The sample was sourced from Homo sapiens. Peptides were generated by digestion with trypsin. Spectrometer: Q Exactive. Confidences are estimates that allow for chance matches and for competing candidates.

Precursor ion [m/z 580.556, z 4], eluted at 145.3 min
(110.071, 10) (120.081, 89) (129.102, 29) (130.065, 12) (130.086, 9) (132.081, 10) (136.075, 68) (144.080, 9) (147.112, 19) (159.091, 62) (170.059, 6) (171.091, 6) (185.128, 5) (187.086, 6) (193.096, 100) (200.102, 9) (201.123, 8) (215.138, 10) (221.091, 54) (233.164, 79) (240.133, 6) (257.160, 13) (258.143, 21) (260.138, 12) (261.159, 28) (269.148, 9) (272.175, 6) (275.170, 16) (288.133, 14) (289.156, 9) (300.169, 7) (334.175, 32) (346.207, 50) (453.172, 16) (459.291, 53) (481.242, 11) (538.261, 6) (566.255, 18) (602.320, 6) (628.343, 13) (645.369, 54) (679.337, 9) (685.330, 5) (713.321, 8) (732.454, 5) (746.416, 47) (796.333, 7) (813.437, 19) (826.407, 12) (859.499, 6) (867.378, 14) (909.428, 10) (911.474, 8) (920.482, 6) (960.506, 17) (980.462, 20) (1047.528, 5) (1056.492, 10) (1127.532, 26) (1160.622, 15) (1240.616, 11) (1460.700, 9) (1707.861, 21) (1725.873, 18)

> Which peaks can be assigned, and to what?
147.112 [y1+], 275.170 [y2+], 346.207 [y3+], 459.291 [y4+], 645.369 [y5+], 746.416 [y6+], 859.499 [y7+], 1160.622 [y10+], 1725.873 [y15+], 221.091 [b2+], 334.175 [b3+], 481.242 [b4+], 909.428 [b8+], 1460.700 [b13+], 129.102 [y1-H2O+], 130.086 [y1-NH3+], 257.160 [y2-H2O+], 258.143 [y2-NH3+], 628.343 [y5-NH3+], 1707.861 [y15-H2O+], 911.474 [y16-NH3++], 193.096 [a2+], 185.128 [internal AL], 200.102 [internal AQ], 215.138 [internal IT], 233.164 [internal IF-CO], 260.138 [internal TW-CO], 261.159 [internal IF], 272.175 [internal WL-CO], 288.133 [internal TW], 300.169 [internal WL], 453.172 [internal DEAH], 110.071 [imm. H], 120.081 [imm. F], 136.075 [imm. Y], 159.091 [imm. W]

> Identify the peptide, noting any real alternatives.
GYIFIDEAHITEALTWLAQK
Conf.: confident, 99%
Alternatives: nothing close

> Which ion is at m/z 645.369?
The peak at m/z 645.369 is y5+: the last 5 residues (WLAQK), charge 1+.